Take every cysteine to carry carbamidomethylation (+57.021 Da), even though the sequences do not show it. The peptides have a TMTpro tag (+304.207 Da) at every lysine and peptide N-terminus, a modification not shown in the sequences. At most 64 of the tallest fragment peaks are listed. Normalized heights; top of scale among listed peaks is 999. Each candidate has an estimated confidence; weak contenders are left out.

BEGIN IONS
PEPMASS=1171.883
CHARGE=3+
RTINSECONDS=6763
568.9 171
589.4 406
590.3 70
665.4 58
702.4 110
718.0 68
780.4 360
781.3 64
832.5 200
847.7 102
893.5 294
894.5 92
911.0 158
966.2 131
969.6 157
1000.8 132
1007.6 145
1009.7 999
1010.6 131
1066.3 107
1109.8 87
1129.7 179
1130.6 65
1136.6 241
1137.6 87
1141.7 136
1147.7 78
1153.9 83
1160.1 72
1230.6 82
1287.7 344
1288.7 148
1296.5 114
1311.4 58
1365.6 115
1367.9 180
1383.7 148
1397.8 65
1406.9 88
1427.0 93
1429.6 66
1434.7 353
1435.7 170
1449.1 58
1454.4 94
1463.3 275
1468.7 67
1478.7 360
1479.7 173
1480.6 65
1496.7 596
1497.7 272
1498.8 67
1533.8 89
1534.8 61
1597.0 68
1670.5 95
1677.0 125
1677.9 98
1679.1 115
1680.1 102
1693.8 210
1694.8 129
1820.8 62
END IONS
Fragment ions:
589.4 → y(5)
702.4 → y(6)
969.6 → y(8)
1129.7 → y(9)
1230.6 → y(10)
1287.7 → y(11)
1434.7 → y(12)
718.0 → y(12)(2+)
1533.8 → y(13)
1693.8 → y(14)
847.7 → y(14)(2+)
1009.7 → y(17)(2+)
1066.3 → y(18)(2+)
1109.8 → y(19)(2+)
1311.4 → y(22)(2+)
1367.9 → y(23)(2+)
665.4 → b(3)
780.4 → b(4)
893.5 → b(5)
1007.6 → b(6)
1136.6 → b(7)
568.9 → b(7)(2+)
1296.5 → b(8)
1383.7 → b(9)
1496.7 → b(10)
1820.8 → b(13)
911.0 → b(13)(2+)
1406.9 → b(21)(2+)
1463.3 → b(22)(2+)
1597.0 → b(25)(2+)
1670.5 → b(26)(2+)
1000.8 → y(17)-H2O(2+)
1365.6 → b(9)-H2O
1478.7 → b(10)-H2O
1397.8 → b(21)-H2O(2+)
1454.4 → b(22)-H2O(2+)
1468.7 → a(10)
590.3 → y(5) 13C
781.3 → b(4) 13C
894.5 → b(5) 13C
1130.6 → y(9) 13C
1137.6 → b(7) 13C
1288.7 → y(11) 13C
1435.7 → y(12) 13C
1497.7 → b(10) 13C
1534.8 → y(13) 13C
1694.8 → y(14) 13C
Proposed sequence: ACEDINECSLPNICVFGTCH[+15.9949]NLPGLFR [possible, 45%]; alternatively ACEDINECSLPNICVFGTCHNLP[+15.9949]GLFR [unlikely, 15%]
Too few site-determining ions to place the modification firmly.

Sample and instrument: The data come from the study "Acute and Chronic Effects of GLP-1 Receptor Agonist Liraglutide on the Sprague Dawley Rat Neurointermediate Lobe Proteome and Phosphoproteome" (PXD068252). Organism: Rattus norvegicus. Sample details: material: neurointermediate lobe of pituitary; strain: Sprague Dawley; fraction: 12. Protein digestion was performed with trypsin. MS/MS on Orbitrap Fusion Lumos, fragmentation by CID. Fragment masses are of low resolution, good to about 0.5 m/z.